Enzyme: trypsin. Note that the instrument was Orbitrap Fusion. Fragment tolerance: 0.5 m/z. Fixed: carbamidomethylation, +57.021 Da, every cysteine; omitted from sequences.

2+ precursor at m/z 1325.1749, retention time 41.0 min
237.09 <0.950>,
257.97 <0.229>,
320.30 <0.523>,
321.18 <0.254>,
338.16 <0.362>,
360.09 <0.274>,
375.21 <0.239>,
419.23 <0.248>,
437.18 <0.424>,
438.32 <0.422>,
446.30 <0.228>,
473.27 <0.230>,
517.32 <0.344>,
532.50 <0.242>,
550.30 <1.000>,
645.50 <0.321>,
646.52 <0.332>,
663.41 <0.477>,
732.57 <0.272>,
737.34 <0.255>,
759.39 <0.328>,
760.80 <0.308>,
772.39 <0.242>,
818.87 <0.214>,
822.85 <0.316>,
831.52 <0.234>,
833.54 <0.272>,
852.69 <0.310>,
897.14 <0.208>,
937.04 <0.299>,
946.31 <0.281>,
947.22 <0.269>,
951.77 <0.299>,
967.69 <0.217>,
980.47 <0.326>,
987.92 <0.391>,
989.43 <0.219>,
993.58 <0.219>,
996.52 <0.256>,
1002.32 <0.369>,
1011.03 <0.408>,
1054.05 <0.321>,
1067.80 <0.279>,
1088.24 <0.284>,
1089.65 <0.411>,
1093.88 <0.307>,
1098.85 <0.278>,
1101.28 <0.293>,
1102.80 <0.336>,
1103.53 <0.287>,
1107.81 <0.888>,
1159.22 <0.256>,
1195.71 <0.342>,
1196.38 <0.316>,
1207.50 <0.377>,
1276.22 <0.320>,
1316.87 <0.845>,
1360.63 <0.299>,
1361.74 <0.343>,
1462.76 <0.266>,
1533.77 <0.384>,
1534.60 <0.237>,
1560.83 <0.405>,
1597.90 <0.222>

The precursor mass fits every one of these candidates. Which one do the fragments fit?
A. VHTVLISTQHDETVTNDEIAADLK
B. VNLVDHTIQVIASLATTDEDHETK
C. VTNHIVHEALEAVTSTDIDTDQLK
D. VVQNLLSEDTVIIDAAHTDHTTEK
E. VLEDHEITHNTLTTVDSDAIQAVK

Candidate A, VHTVLISTQHDETVTNDEIAADLK. Matching the b and y ions to the spectrum gives 20 for A, 2 for B, 3 for C, 1 for D and 7 for E.

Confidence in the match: 0.99
Marked peaks:
237.09: b2
338.16: b3
375.21: y3
419.23: b4-H2O
437.18: b4
446.30: y4
517.32: y5
550.30: b5
645.50: y12 2+
663.41: b6
732.57: b7-H2O
759.39: y7
831.52: b15 2+
833.54: b8-H2O
1089.65: y10
1195.71: b22 2+
1360.63: b12
1533.77: y14
1534.60: y14 M+1
1560.83: b14